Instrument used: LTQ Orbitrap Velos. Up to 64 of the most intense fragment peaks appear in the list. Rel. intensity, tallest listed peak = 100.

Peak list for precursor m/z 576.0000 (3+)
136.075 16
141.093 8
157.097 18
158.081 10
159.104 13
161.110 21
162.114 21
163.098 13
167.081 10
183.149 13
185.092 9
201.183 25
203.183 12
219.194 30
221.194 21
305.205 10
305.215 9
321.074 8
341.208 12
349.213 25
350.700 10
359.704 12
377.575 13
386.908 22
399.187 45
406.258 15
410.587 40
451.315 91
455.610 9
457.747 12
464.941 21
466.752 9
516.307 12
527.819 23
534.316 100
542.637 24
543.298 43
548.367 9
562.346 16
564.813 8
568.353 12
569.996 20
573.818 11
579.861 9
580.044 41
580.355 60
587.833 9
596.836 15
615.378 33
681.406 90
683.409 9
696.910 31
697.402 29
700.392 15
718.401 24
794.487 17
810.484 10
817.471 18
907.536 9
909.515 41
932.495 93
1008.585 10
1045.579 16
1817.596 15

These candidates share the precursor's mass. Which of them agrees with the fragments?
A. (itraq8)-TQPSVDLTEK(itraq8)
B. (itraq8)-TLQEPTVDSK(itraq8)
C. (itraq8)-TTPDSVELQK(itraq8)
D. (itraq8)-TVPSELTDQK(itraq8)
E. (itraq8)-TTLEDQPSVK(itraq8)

Choice A, (itraq8)-TQPSVDLTEK(itraq8).

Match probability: 99%
Labelled peaks: int. PS-CO = 157.10 | int. PS-H2O = 167.08 | int. PS = 185.09 | whole tag = 305.22 | y3(2+) = 341.21 | int. PSVD = 399.19 | b1 = 406.26 | y1 = 451.32 | b2-H2O = 516.31 | b2 = 534.32 | y2-H2O = 562.35 | prec-H2O(3+) = 570.00 | y2 = 580.36 | y8-H2O(2+) = 587.83 | y8(2+) = 596.84 | y3 = 681.41 | b4-H2O = 700.39 | b4 = 718.40 | y4 = 794.49 | b5 = 817.47 | y5 = 909.52 | b6 = 932.50 | y6 = 1008.59 | b7 = 1045.58